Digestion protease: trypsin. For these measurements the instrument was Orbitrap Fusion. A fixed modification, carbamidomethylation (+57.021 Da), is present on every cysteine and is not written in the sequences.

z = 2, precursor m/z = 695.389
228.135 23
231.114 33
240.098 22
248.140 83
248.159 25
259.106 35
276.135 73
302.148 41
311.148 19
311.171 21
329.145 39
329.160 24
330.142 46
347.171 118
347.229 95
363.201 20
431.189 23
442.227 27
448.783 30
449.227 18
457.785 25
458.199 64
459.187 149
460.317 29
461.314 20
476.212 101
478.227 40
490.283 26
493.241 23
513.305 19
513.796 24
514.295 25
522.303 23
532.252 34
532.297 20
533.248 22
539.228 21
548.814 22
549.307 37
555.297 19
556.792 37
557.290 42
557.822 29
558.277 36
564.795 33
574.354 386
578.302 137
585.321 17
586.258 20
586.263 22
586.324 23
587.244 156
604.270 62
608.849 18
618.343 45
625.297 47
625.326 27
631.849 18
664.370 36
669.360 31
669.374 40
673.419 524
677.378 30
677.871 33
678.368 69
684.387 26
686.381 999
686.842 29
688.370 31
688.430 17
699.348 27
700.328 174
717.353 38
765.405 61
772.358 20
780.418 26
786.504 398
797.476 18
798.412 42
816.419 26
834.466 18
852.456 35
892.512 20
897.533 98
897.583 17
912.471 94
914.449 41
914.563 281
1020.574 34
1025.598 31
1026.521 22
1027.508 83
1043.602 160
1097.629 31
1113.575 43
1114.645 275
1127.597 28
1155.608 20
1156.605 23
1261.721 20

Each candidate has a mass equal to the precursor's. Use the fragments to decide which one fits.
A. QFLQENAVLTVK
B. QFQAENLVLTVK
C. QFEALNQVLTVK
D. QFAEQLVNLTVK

Candidate D, QFAEQLVNLTVK. The number of matched b and y ions is 6 for A, 8 for B, 9 for C and 18 for D.

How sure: 99%
Explained peaks:
347.229	y3
460.317	y4
574.354	y5
673.419	y6
786.504	y7
914.563	y8
457.785	y8^2
1043.602	y9
522.303	y9^2
1114.645	y10
557.822	y10^2
1261.721	y11
276.135	b2
347.171	b3
476.212	b4
604.270	b5
717.353	b6
816.419	b7
897.533	y8-NH3
448.783	y8-H2O^2
1025.598	y9-H2O
513.305	y9-H2O^2
513.796	y9-NH3^2
1097.629	y10-NH3
548.814	y10-H2O^2
549.307	y10-NH3^2
259.106	b2-NH3
329.160	b3-H2O
330.142	b3-NH3
458.199	b4-H2O
459.187	b4-NH3
586.263	b5-H2O
587.244	b5-NH3
699.348	b6-H2O
700.328	b6-NH3
798.412	b7-H2O
912.471	b8-H2O
1026.521	b9-NH3
248.140	a2
686.381	precursor-H2O^2
228.135	int NL
329.145	int AEQ
442.227	int AEQL
514.295	y9-NH3^2 M+1
Likely interfering peptide: SFKDFFQLETK [z=2] - y2 248.159, b3 363.201, b4 478.227, y4 490.283, y5 618.343, b5 625.297, b6 772.358, y8 1027.508